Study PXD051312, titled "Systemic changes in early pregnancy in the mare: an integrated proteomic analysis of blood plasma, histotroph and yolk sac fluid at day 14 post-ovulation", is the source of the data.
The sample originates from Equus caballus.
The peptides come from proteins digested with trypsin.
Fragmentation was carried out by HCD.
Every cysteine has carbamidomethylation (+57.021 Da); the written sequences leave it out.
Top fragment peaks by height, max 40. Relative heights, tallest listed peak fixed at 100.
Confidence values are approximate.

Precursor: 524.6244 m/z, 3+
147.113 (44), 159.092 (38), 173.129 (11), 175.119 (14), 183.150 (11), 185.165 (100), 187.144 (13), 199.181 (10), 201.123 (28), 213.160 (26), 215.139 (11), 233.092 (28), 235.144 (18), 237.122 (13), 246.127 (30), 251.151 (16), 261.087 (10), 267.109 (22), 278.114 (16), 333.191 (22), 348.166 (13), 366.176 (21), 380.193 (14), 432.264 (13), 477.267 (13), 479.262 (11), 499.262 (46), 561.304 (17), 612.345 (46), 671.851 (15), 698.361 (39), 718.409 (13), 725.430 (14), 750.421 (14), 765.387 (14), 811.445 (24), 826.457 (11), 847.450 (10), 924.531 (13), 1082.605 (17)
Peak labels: 147.113 is y1, 333.191 is y2, 432.264 is y3, 561.304 is y4, 698.361 is y5, 811.445 is y6, 924.531 is y7, 1082.605 is y9, 213.160 is b2, 671.851 is y11-NH3++, 185.165 is a2, 187.144 is internal-TL-CO, 215.139 is internal-TL, 251.151 is internal-IH, 267.109 is internal-HE, 278.114 is internal-YN, 348.166 is internal-HEV-H2O, 366.176 is internal-HEV, 380.193 is internal-IHE, 479.262 is internal-IHEV, 159.092 is imm W
Best match: IVYNGTLIHEVWK
ID confidence: firm, 99%
Chemical formula: C75H114N18O19 | Monoisotopic mass: 1570.8508 Da | Backbone bonds with an ion: 9 of 12 | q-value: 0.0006 | Protein match: protein-glutamine gamma-glutamyltransferase (TGM3, F6YMM5) | Residues: 525-537 | Species: Equus caballus | Observed mass: 1570.851 Da | Specificity: one end was not made by the enzyme | Stretches of unproven order: I1-V2, Y3-N4, G5-T6